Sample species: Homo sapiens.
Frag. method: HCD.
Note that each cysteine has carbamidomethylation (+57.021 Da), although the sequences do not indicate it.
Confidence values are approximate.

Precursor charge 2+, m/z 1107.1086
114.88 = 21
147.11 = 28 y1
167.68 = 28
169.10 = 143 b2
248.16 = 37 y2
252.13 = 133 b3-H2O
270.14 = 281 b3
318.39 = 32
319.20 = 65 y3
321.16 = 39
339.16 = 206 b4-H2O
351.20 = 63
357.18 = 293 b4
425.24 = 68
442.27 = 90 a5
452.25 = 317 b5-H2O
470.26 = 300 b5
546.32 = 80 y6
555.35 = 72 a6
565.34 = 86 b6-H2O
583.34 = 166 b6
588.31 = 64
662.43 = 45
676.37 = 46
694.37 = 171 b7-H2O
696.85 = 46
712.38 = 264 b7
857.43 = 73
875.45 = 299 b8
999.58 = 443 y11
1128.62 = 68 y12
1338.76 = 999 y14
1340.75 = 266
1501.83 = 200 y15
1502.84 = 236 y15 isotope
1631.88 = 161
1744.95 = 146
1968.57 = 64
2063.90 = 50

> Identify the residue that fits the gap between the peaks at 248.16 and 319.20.
Observed 71.04, residue mass 71.04, matched to alanine (A).

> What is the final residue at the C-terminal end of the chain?
K, lysine.

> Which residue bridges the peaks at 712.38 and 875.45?
gap=163.07; residue=tyrosine (Y); residue mass=163.06

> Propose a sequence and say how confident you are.
PATSILEYPIEPSGVLGAVATK
Assignment confidence: firm, 99%

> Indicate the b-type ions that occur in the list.
b2, b3, b4, b5, b6, b7 and b8.

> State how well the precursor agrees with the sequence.
m/z (calc) = 1107.1068; error = +1.6 ppm.

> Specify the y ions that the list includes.
y1, y2, y3, y6, y11, y12, y14 and y15.